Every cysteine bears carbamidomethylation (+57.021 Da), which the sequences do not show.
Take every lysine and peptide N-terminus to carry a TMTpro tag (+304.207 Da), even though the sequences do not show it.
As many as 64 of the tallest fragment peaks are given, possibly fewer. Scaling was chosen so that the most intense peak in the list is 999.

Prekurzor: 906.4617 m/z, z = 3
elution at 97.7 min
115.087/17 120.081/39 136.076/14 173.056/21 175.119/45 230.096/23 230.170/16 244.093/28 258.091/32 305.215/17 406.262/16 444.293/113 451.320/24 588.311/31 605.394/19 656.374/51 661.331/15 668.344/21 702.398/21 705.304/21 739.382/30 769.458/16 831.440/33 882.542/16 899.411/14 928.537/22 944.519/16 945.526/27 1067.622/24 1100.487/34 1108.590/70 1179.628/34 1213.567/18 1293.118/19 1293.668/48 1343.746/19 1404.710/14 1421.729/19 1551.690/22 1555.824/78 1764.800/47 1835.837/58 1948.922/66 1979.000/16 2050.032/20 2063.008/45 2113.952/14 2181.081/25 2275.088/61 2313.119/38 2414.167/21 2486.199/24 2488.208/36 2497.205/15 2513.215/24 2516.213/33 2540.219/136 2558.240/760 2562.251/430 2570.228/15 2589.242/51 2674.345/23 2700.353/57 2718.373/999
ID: unassigned

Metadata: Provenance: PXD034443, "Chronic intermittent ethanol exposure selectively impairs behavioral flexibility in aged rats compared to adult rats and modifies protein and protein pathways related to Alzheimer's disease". The sample comes from Rattus norvegicus. Experimental condition: material: hippocampus; time: aged (70 weeks old at start); tmt mix: ethanol gavage and water gavage rats; fraction: 13. Proteolysis was carried out with trypsin. The experiment used Q Exactive HF as its mass spectrometer.